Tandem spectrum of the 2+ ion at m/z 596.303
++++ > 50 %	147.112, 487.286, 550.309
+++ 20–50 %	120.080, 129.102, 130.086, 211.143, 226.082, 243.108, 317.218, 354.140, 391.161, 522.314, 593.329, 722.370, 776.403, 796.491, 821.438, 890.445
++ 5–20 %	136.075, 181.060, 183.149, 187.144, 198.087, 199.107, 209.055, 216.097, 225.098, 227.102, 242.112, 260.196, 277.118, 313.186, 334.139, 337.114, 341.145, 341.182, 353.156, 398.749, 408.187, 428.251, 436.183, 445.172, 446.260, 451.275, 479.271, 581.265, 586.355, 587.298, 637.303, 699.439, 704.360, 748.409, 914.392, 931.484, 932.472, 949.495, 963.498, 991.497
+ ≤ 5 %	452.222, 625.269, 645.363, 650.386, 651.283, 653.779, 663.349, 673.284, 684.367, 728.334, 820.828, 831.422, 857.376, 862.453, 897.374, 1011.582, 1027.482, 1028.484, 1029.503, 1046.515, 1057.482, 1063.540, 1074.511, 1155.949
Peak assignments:
- 147.112: y1 +K
- 260.196: y2 +L
- 317.218: y3 +G
- 446.260: y4 +E
- 593.329: y5 +F
- 722.370: y6 +E
- 821.438: y7 +V
- 949.495: y8 +Q
- 1063.540: y9 +N
- 243.108: b2 +QN
- 129.102: y1-H2O
- 130.086: y1-NH3
- 428.251: y4-H2O
- 704.360: y6-H2O
- 931.484: y8-H2O
- 932.472: y8-NH3
- 1046.515: y9-NH3
- 225.098: b2-H2O
- 226.082: b2-NH3
- 353.156: b3-H2O
- 354.140: b3-NH3
- 452.222: b4-H2O
- 581.265: b5-H2O
- 728.334: b6-H2O
- 857.376: b7-H2O
- 914.392: b8-H2O
- 1027.482: b9-H2O
- 587.298: prec-H2O^2
- 277.118: int. EF
- 334.139: int. FEG
- 120.080: F immonium
Interpretation: QNQVEFEGLK (confidence 99%)
Chemical formula: C52H82N14O18; Calculated mass: 1190.5932 Da; Share of listed intensity explained: 44%; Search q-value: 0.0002; Measured neutral mass: 1190.591 Da; Order not fixed by the main ion series: none

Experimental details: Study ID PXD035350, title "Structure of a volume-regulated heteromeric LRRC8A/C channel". Organisms in this study: Homo sapiens and Mus musculus. Proteins were digested with trypsin. MS/MS acquired on Orbitrap Exploris 480.